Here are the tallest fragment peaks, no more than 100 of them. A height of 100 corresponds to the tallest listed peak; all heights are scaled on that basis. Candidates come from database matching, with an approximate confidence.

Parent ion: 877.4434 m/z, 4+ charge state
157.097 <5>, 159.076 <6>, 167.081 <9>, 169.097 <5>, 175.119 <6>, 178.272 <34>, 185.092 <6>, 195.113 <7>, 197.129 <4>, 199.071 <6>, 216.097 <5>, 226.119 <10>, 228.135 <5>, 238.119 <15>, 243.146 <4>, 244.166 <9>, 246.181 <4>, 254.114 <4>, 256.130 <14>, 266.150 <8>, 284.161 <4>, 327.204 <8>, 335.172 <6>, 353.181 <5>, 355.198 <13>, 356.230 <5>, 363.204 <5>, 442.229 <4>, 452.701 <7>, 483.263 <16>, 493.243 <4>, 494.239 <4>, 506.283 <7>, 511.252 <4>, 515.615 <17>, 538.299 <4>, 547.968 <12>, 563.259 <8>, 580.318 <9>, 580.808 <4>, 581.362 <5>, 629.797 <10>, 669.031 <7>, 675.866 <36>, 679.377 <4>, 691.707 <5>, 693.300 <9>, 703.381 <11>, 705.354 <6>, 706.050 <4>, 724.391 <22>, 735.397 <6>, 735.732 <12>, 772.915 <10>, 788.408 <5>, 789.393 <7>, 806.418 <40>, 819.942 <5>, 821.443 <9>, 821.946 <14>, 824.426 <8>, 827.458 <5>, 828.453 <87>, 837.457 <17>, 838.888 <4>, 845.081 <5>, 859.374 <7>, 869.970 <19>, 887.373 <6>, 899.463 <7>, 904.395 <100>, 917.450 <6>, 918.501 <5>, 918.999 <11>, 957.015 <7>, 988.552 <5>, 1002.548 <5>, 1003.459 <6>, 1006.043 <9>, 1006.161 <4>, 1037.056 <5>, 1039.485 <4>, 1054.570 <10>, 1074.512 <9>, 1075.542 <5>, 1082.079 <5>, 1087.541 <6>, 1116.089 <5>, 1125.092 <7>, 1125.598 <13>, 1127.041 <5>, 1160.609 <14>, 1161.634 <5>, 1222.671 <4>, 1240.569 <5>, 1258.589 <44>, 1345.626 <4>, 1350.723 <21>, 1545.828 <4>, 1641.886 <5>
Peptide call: NKLMSLLTSPHQPPPPPPASASPSAVPNGPQS(+79.97)PK (99%)
Chemical formula: C152H245N42O49PS | Monoisotopic mass: 3505.7429 Da | Bonds covered: 18 of 33 | Observed mass: 3505.744 Da
Identified fragments:
ion	m/z
y2	244.166
y6	693.300
y8	904.395
y8^2+	452.701
y9	1003.459
y10	1074.512
y12	1258.589
y12^2+	629.797
y13	1345.626
b2	243.146
b3	356.230
b9	988.552
b11	1222.671
b12	1350.723
b12^2+	675.866
b13^2+	724.391
b13^3+	483.263
b14^2+	772.915
b14^3+	515.615
b15	1641.886
b15^2+	821.443
b15^3+	547.968
b16^2+	869.970
b16^3+	580.318
b17^2+	918.501
b19^2+	1002.548
b22^2+	1125.092
y3-H3PO4^2+	157.097
y5-H3PO4	538.299
y8-H3PO4	806.418
y8-NH3	887.373
y12-H3PO4	1160.609
y12-H2O	1240.569
y12-H3PO4^2+	580.808
b2-NH3	226.119
b20-H2O^2+	1037.056
b22-H2O^2+	1116.089
internal AS	159.076
internal SP-H2O	167.081
internal PA	169.097
internal SP	185.092
internal PP	195.113
internal VP	197.129
internal PAS-H2O	238.119
internal PAS	256.130
internal PPA	266.150
internal PPAS	353.181
internal PSAV	355.198
internal PPPA	363.204
internal PNGPQ	494.239
internal PPASAS	511.252
b15^2+ M+1	821.946
b22^2+ M+1	1125.598

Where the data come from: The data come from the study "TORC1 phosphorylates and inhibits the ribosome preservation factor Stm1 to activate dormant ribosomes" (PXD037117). The study covers Saccharomyces cerevisiae and Homo sapiens. Experimental condition: extract: phosphopeptides (Fe(III)-IMAC enrichment). Mass spectrometer used: Orbitrap Fusion Lumos.